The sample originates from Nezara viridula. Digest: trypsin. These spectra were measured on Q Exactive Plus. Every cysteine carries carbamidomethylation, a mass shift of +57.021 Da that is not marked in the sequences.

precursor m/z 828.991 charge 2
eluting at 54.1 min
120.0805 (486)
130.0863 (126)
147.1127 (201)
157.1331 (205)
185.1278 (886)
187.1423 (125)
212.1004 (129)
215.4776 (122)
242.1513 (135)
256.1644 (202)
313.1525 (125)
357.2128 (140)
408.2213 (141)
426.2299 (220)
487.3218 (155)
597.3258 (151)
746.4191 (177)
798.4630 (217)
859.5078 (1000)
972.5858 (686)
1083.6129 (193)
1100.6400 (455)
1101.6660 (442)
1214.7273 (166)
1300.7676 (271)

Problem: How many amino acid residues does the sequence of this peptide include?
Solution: Number of residues: 15.

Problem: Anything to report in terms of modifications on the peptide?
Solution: The answer is no.

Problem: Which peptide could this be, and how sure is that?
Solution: LAATSLQILQMNILK (0.99)

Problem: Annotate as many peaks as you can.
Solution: 130.0863 (y1-NH3+) | 147.1127 (y1+) | 157.1331 (a2+) | 185.1278 (b2+) | 242.1513 (int LQ) | 256.1644 (b3+) | 357.2128 (b4+) | 426.2299 (b5-H2O+) | 487.3218 (y4+) | 746.4191 (y6+) | 798.4630 (b8+) | 859.5078 (y7+) | 972.5858 (y8+) | 1083.6129 (y9-NH3+) | 1100.6400 (y9+) | 1300.7676 (y11+)

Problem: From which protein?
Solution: Nucleolar protein 6 (NEZAVI_LOCUS6725, A0A9P0H755), residues 964 to 978.